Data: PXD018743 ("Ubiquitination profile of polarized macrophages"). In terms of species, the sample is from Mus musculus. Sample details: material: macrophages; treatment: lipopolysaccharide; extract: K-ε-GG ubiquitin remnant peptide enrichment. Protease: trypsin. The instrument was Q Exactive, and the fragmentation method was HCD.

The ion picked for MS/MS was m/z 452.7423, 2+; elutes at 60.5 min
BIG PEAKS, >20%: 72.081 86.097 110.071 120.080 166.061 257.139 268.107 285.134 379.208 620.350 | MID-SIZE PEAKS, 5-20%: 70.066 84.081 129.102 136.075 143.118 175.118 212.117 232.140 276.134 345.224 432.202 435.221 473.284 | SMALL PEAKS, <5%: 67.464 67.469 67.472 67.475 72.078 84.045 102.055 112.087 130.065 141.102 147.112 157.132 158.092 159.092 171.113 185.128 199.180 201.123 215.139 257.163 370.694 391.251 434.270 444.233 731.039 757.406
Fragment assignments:
175.118,y1
232.140,y2
345.224,y3
473.284,y4
620.350,y5
757.406,y6
379.208,y6^2
285.134,b2
432.202,b3
158.092,y1-17
370.694,y6-17^2
257.139,a2
444.233,precursor-17^2
143.118,int. LG-28
171.113,int. LG
276.134,int. FQ
84.045,immonium Q-17
86.097,immonium L/I
110.071,immonium H
112.087,immonium R-17
120.080,immonium F
Top candidate: FHFQLGR
Conf.: 99%
Elemental formula: C43H61N13O9 | Calculated mass: 903.4715 Da | Mass error: -1.6 ppm | Share of listed intensity explained: 72% | Cleavages seen: 6 of 6 | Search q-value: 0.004 | Precursor neutral mass: 903.470 Da | Specificity: one end was not made by the enzyme | Order not shown by the fragments: none